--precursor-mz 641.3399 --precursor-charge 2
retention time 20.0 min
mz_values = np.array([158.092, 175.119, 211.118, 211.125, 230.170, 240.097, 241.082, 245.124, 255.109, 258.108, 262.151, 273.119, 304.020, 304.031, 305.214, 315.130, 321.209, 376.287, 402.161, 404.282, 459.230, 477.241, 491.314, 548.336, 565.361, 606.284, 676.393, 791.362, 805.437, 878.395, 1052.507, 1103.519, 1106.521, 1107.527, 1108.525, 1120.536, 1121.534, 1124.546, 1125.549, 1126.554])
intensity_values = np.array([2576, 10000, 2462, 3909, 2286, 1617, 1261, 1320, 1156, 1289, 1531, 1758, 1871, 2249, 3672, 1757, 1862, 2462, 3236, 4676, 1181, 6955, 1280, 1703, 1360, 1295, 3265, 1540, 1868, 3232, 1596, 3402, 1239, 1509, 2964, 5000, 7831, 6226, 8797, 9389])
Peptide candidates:
1) [TMTpro]-VSGQEQSSR	99%
Formula: C45[13C]7H89N15[15N]2O20; Precursor error: +0.6 ppm; Backbone bonds with an ion: 7 of 8; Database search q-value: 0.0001; Observed mass: 1280.665 Da
Assignments:
| m/z | ion |
|---|---|
| 158.092 | y1-NH3 |
| 175.119 | y1 |
| 245.124 | y2-NH3 |
| 255.109 | internal-SGQ-H2O |
| 262.151 | y2 |
| 273.119 | internal-SGQ |
| 305.214 | whole tag |
| 315.130 | internal-GQE |
| 376.287 | a1 |
| 402.161 | internal-SGQE |
| 404.282 | b1 |
| 459.230 | y4-H2O |
| 477.241 | y4 |
| 491.314 | b2 |
| 548.336 | b3 |
| 606.284 | y5 |
| 676.393 | b4 |
| 791.362 | y7 |
| 805.437 | b5 |
| 878.395 | y8 |

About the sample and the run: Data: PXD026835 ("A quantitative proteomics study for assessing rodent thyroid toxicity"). The sample analysed here came from Rattus norvegicus. Conditions of this sample: strain: Wistar (RjHan:WI), male; material: liver; fraction: 2. The digestion used trypsin. Acquisition: HCD on Q Exactive HF.